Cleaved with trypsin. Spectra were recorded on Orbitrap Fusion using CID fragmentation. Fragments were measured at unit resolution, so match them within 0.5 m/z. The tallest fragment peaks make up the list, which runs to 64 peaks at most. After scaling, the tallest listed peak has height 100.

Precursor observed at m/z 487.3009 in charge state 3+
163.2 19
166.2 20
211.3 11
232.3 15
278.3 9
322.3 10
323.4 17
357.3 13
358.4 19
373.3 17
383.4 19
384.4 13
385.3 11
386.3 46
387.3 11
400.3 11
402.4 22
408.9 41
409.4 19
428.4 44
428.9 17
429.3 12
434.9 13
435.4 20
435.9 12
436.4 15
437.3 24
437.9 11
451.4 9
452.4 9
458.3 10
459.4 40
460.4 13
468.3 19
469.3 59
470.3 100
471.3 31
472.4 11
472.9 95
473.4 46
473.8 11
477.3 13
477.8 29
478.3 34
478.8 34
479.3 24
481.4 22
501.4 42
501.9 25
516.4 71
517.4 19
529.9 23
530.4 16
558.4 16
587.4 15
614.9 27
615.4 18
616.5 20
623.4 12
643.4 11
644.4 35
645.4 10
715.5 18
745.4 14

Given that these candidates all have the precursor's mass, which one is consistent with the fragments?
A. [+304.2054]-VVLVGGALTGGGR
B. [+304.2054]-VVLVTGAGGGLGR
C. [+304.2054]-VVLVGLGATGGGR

[+304.2054]-VVLVTGAGGGLGR, candidate B. Matched b and y ion counts: 6 for A, 12 for B and 6 for C.

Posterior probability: 99%
Marked peaks:
| m/z | ion |
|---|---|
| 232.3 | y2+ |
| 373.3 | y9++ |
| 402.4 | y4+ |
| 428.4 | b6-H2O++ |
| 437.3 | b6++ |
| 459.4 | y5+ |
| 460.4 | y5+ isotope |
| 472.9 | b7++ |
| 501.4 | b8++ |
| 516.4 | y6+ |
| 517.4 | y6+ isotope |
| 529.9 | b9++ |
| 587.4 | y7+ |
| 616.5 | b3+ |
| 643.4 | b12++ |
| 644.4 | y8+ |
| 645.4 | y8+ isotope |
| 715.5 | b4+ |
| 745.4 | y9+ |